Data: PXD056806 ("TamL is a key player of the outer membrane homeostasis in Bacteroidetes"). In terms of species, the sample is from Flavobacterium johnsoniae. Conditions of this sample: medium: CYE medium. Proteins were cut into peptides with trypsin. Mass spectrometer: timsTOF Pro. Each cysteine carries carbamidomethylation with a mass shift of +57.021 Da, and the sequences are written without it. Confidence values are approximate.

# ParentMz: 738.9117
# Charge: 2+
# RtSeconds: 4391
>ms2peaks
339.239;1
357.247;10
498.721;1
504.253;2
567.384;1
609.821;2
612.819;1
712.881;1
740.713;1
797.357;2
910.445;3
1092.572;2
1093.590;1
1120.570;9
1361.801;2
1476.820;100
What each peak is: parent (1476.820), y3 (357.247), b9 (1120.570), b7 (910.445), b8²⁺ (504.253), b6 (797.357), y11 (1361.801), y5 (567.384), y3-H2O (339.239)
Best match: DRNTFYLPIPLK, strong, 90%
Mods: none
Calculated monoisotopic mass: 1475.8136 Da
Share of listed intensity explained: 93%
Backbone bonds with an ion: 5 of 11
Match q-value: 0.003
Measured neutral mass: 1475.809 Da
Cleavage: one end was not made by the enzyme
Residues the ladder does not order: R2-Y6, P10-K12